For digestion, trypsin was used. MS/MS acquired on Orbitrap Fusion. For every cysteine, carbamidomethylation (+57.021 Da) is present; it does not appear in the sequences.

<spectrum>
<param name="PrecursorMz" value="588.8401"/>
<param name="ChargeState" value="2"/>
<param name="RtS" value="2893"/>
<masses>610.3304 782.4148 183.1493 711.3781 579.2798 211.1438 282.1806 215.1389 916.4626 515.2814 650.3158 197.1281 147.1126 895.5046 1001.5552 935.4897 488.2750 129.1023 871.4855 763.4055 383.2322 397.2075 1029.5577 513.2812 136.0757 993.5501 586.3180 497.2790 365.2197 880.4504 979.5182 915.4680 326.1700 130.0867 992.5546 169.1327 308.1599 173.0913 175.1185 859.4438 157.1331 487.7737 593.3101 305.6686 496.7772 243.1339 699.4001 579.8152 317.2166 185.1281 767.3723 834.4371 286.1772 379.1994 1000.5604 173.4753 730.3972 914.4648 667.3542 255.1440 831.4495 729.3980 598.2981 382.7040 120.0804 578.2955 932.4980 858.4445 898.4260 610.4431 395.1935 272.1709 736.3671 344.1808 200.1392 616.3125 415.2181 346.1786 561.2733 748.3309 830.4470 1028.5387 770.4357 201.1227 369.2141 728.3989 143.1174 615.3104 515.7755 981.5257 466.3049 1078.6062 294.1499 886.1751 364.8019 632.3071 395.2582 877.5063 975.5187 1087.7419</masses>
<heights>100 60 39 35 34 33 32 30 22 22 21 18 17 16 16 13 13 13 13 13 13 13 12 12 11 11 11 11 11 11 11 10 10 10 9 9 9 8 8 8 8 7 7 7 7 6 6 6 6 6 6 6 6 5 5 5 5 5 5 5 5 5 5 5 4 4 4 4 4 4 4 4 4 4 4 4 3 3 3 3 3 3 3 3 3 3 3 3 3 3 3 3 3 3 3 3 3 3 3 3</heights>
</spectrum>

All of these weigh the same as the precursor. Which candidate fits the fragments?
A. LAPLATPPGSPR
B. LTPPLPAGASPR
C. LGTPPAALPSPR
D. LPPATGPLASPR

A
b and y ions matched to peaks: 13 for A, 3 for B, 3 for C and 3 for D.

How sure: near certain
Fragment annotation: 157.1331 -> a2, 175.1185 -> y1, 185.1281 -> b2, 255.1440 -> y2-17, 272.1709 -> y2, 282.1806 -> b3, 286.1772 -> internal-LAT, 305.6686 -> y6^2, 382.7040 -> y8-18^2, 466.3049 -> b5, 487.7737 -> y10-18^2, 496.7772 -> y10^2, 513.2812 -> y5, 593.3101 -> y6-17, 610.3304 -> y6, 711.3781 -> y7, 782.4148 -> y8, 895.5046 -> y9, 975.5187 -> y10-17, 992.5546 -> y10, 993.5501 -> y10 M+1